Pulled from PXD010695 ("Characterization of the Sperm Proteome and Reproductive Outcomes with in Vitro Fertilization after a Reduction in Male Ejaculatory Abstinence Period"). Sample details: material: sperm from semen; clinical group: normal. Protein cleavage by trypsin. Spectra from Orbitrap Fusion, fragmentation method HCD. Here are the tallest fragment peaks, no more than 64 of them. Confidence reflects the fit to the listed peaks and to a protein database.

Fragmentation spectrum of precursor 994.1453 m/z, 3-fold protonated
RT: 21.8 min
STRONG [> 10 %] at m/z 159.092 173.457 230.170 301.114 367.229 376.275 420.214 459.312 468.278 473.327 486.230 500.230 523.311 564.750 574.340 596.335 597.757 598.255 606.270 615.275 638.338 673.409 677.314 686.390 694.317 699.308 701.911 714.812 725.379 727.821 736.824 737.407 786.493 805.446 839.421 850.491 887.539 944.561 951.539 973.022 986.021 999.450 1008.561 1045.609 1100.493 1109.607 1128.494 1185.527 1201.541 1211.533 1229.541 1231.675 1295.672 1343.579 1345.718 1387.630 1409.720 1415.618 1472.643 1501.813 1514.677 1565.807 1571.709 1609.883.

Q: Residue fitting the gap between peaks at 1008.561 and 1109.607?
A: Gap 101.046: threonine (T), residue mass 101.048.

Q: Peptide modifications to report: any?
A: Yes, it carries a TMT 6/10/11-plex tag on the N-terminus, carbamidomethylation on C6, oxidation on M21 and a TMT 6/10/11-plex tag on K22.

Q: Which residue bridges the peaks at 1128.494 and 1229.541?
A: Observed difference: 101.047. Matching residue: threonine (T). Residue mass: 101.048.

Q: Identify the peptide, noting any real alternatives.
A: [+229.1629]-HTQENC[+57.0215]ETWGVNGETGTLVDM[+15.9949]K[+229.1629]
Confidence: 99%

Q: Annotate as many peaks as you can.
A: 159.092 W immonium | 230.170 cleaved tag | 301.114 int. NGE | 367.229 b1 | 376.275 y1 | 420.214 b5++ | 459.312 y2-CH4SO | 468.278 b2 | 500.230 b6++ | 523.311 y2 | 564.750 b7++ | 574.340 y3-CH4SO | 596.335 b3 | 606.270 b8-H2O++ | 615.275 b8++ | 638.338 y3 | 673.409 y4-CH4SO | 699.308 b9-H2O++ | 725.379 b4 | 727.821 b10-H2O++ | 736.824 b10++ | 737.407 y4 | 786.493 y5-CH4SO | 839.421 b5 | 850.491 y5 | 887.539 y6-CH4SO | 944.561 y7-CH4SO | 951.539 y6 | 999.450 b6 | 1008.561 y7 | 1045.609 y8-CH4SO | 1100.493 a7 | 1109.607 y8 | 1128.494 b7 | 1201.541 a8 | 1211.533 b8-H2O | 1229.541 b8 | 1231.675 y10-CH4SO | 1295.672 y10 | 1345.718 y11-CH4SO | 1387.630 a9 | 1409.720 y11 | 1415.618 b9 | 1472.643 b10 | 1501.813 y13-CH4SO | 1565.807 y13 | 1571.709 b11

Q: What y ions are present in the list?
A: y1, y2, y3, y4, y5, y6, y7, y8, y10, y11 and y13.

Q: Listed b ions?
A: b1, b2, b3, b4, b5, b6, b7, b8, b9, b10 and b11.